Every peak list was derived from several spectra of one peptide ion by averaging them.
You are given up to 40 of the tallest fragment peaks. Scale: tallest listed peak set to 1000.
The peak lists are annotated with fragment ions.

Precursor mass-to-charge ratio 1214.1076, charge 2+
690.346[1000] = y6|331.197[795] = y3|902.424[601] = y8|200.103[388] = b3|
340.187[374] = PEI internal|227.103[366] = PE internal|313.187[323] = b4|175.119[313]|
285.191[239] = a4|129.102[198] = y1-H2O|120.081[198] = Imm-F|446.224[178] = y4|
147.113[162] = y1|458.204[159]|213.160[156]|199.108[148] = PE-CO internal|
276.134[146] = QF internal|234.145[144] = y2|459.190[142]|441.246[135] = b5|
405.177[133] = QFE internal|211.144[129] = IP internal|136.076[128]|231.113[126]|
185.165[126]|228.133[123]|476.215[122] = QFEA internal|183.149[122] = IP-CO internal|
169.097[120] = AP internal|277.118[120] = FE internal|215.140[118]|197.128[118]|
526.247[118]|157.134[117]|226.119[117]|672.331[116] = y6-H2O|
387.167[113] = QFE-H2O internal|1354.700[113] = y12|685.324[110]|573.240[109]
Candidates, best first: {"AGAIQFEAVDAPEIIPDPFDPSK": 0.90}
Mods: none
Chemical formula: C111H167N25O36
Monoisotopic mass: 2426.2006 Da
Explained intensity: 76%
Backbone bonds with an ion: 10 of 22
Species: Escherichia coli
Order taken from the database: A1-A3, F6-A11, P12-I15, P16-D17, P18-F19

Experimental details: The sample was obtained from Escherichia coli. Precursors were fragmented using HCD.